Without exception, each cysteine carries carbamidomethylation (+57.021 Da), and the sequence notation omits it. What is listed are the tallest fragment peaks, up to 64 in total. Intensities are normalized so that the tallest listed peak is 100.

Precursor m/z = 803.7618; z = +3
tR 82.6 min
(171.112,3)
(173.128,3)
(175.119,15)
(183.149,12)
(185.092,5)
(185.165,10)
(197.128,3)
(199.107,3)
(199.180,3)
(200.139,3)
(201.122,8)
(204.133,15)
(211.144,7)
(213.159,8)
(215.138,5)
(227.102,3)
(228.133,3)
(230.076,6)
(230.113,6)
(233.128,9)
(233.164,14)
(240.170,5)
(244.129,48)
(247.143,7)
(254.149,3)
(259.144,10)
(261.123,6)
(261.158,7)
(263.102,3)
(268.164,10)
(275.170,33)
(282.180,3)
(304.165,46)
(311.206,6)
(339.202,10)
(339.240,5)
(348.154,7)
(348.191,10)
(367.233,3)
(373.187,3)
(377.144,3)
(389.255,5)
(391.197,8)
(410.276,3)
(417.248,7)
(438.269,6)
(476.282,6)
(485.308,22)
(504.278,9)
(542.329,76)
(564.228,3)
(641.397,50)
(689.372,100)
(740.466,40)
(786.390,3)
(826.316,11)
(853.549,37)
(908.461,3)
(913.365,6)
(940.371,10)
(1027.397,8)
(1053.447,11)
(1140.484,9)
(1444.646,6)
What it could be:
1. GVFISPYSSEFDNILVVGPIAGK (prob. 90%)
Elemental formula: C113H173N25O33
Calculated mass: 2408.2628 Da
Mass error: +0.3 ppm
Intensity explained: 63%
Bond coverage: 10 of 22
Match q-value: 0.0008
From protein: Cytochrome f (petA, A0T0C9)
Protein positions: 129-151
Neutral mass: 2408.264 Da
Order not fixed by the main ion series: G1-F3, P6-I14, P19-I20, G22-K23
Peak identities:
| m/z | ion |
|---|---|
| 173.128 | internal IS-CO |
| 183.149 | internal PI-CO |
| 185.092 | internal SP |
| 185.165 | internal LV-CO |
| 200.139 | internal NI-CO |
| 201.122 | internal IS |
| 204.133 | y2 |
| 211.144 | internal PI |
| 213.159 | internal LV |
| 228.133 | internal NI |
| 230.076 | internal DN |
| 233.128 | internal PY-CO |
| 233.164 | internal FI-CO |
| 247.143 | internal VF |
| 254.149 | internal VGP |
| 261.123 | internal PY |
| 261.158 | internal FI |
| 263.102 | internal FD |
| 268.164 | internal GPI |
| 275.170 | y3 |
| 282.180 | internal PIA |
| 304.165 | b3 |
| 339.202 | internal GPIA |
| 348.154 | internal SPY |
| 348.191 | internal FIS |
| 367.233 | internal VGPI |
| 377.144 | internal FDN |
| 389.255 | a4 |
| 417.248 | b4 |
| 476.282 | a5 |
| 485.308 | y5 |
| 504.278 | b5 |
| 542.329 | y6 |
| 564.228 | internal PYSSE |
| 641.397 | y7 |
| 740.466 | y8 |
| 853.549 | y9 |

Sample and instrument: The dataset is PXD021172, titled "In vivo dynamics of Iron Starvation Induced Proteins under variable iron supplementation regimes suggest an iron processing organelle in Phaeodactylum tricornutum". The sample was taken from Phaeodactylum tricornutum. The sample: material: cells. Digestion of the proteins employed trypsin. The mass spectrometer was Q Exactive Plus.